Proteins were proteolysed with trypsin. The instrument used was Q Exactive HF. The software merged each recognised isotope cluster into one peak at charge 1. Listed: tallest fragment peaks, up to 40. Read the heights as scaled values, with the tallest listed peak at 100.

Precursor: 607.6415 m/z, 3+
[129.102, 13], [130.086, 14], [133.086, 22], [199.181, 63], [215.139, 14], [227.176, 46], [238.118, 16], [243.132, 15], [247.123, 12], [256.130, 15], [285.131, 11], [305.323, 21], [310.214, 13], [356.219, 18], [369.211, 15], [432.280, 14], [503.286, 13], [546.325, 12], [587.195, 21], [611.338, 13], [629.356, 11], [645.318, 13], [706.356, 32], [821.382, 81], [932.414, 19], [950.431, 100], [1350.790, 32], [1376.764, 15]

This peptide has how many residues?
16 residues long.

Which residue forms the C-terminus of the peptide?
Lysine, written K.

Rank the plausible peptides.
LLEFPSALEDC(+57.02)NTAIK
Match probability: 99%
Runners-up: -

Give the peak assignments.
- y4, 432.280
- y5, 546.325
- y6, 706.356
- y7, 821.382
- y8, 950.431
- b2, 227.176
- b3, 356.219
- b4, 503.286
- y1-H2O, 129.102
- y1-NH3, 130.086
- y8-H2O, 932.414
- a2, 199.181
- int(LE-CO), 215.139
- int(PSA-H2O), 238.118
- int(LE), 243.132
- int(PSA), 256.130
- int(PSAL), 369.211

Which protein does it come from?
STI1 domain-containing protein (BJF96_g9530, A0A2J8DBF0), residues 439 to 454.